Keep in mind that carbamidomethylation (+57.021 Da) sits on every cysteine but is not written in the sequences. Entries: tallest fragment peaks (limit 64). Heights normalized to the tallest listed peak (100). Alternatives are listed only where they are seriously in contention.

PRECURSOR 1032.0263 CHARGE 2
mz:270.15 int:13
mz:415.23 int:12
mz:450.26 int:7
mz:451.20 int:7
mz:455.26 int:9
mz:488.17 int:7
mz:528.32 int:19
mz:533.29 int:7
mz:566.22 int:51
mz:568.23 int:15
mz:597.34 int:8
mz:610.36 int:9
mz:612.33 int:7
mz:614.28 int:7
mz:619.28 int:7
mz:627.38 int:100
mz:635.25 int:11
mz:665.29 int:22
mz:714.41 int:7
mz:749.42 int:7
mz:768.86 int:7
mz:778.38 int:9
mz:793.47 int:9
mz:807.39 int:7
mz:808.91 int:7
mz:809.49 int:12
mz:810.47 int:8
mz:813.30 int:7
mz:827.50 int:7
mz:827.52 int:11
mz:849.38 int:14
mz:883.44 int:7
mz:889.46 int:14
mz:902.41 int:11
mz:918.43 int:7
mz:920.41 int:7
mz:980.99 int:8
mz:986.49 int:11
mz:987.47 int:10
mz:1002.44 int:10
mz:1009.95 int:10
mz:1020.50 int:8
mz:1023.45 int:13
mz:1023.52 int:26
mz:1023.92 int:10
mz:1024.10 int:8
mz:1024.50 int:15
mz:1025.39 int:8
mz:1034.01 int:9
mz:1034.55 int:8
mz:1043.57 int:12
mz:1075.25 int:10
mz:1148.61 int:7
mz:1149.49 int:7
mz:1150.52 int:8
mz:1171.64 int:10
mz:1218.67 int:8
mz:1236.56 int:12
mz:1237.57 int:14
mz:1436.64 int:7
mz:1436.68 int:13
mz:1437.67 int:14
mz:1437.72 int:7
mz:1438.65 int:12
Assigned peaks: 451.20 [y_4], 566.22 [y_5], 665.29 [y_6], 778.38 [y_7], 1236.56 [y_11], 1436.68 [y_13], 415.23 [b_4], 528.32 [b_5], 627.38 [b_6], 714.41 [b_7], 827.50 [b_8], 1043.57 [b_10], 1171.64 [b_11], 749.42 [b_14++], 610.36 [b_6-NH3], 809.49 [b_8-H2O], 810.47 [b_8-NH3], 1023.52 [precursor-NH3++], 1237.57 [y_11 iso1], 1437.67 [y_13 iso1]
Sequence: QTGKLVSLSEQNLVDCSGK
Confidence in the match: 99%
Modifications: only the fixed ones
Molecular formula: C85H147N25O32S
Cleavages seen: 11 of 18
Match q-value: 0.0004
Measured neutral mass: 2062.038 Da
Residues the ladder does not order: Q1-K4, S9-E10, C16-K19

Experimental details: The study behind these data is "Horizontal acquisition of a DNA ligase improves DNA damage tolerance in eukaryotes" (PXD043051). Source species: Adineta vaga. Sample details: material: whole animal soluble protein extract. The protein sample was treated with trypsin for digestion. Instrument = timsTOF Pro.